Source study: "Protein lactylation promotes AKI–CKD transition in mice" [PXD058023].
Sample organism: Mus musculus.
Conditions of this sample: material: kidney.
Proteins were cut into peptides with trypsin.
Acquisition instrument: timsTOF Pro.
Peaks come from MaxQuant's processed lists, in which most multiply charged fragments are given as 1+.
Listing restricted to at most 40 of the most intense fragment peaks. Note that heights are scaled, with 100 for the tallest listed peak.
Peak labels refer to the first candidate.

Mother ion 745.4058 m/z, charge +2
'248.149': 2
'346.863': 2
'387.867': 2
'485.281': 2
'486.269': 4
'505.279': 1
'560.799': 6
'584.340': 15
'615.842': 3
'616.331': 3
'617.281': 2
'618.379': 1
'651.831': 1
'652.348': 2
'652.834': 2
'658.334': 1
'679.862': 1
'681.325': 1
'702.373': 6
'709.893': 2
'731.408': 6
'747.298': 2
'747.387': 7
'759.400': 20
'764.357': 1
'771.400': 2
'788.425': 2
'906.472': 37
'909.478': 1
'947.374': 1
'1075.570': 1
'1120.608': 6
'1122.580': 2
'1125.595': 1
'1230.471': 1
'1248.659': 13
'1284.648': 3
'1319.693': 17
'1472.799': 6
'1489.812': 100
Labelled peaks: y6 at 702.373; y7 +G at 759.400; y8 +F at 906.472; y9 +K[hydroxyisobutyryl] at 1120.608; y9²⁺ at 560.799; y10 +Q at 1248.659; y11 +A at 1319.693; y12²⁺ +V at 709.893; b5 at 584.340; b6 +F at 731.408; b7 +G at 788.425; y10-NH3²⁺ at 616.331; y11-NH3²⁺ at 651.831; b7-NH3 at 771.400
Top candidate: AVAQK[hydroxyisobutyryl]FGGEVELR
Estimated confidence: 0.90
Chemical formula: C66H108N18O21 | Explained intensity: 47% | Backbone bonds with an ion: 7 of 12 | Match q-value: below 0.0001 | Protein match: Ribose-5-phosphate isomerase (Rpia, P47968) | Order not shown by the fragments: G8-R13